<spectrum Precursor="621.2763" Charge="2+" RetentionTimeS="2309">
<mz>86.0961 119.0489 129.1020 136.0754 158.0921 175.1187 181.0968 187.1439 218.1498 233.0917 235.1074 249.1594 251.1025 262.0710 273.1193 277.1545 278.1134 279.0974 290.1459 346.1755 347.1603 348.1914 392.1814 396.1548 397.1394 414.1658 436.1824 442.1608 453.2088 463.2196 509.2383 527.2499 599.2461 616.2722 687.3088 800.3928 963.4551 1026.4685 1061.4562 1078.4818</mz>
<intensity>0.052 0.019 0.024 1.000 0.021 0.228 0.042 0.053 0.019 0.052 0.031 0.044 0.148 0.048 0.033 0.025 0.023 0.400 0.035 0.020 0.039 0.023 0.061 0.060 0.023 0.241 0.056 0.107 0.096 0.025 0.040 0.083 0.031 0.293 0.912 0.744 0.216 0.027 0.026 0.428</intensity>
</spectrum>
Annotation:
* 175.1187 = y1
* 290.1459 = y2
* 453.2088 = y3
* 616.2722 = y4
* 687.3088 = y5
* 800.3928 = y6
* 963.4551 = y7
* 1078.4818 = y8
* 279.0974 = b2
* 442.1608 = b3
* 158.0921 = y1-NH3
* 273.1193 = y2-NH3
* 436.1824 = y3-NH3
* 599.2461 = y4-NH3
* 1061.4562 = y8-NH3
* 262.0710 = b2-NH3
* 251.1025 = a2
* 414.1658 = a3
* 235.1074 = int(AY)
* 249.1594 = int(YI-CO)
* 277.1545 = int(YI)
* 348.1914 = int(YIA)
* 392.1814 = int(N[+0.9840]YI)
* 463.2196 = int(N[+0.9840]YIA)
* 86.0961 = imm L/I
* 136.0754 = imm Y
Sequence: YN[+0.9840]YIAYYDR
Probability correct: 99%
Chemical formula: C59H76N12O18
Error: -1.6 ppm

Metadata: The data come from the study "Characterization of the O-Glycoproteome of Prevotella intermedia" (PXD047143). Organism: Prevotella intermedia ATCC 25611 = DSM 20706. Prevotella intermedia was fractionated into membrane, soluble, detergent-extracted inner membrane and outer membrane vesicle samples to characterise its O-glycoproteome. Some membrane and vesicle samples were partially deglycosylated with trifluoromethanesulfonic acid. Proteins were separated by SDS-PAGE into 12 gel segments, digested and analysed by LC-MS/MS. The protease here was trypsin. The instrument was Orbitrap Fusion Lumos.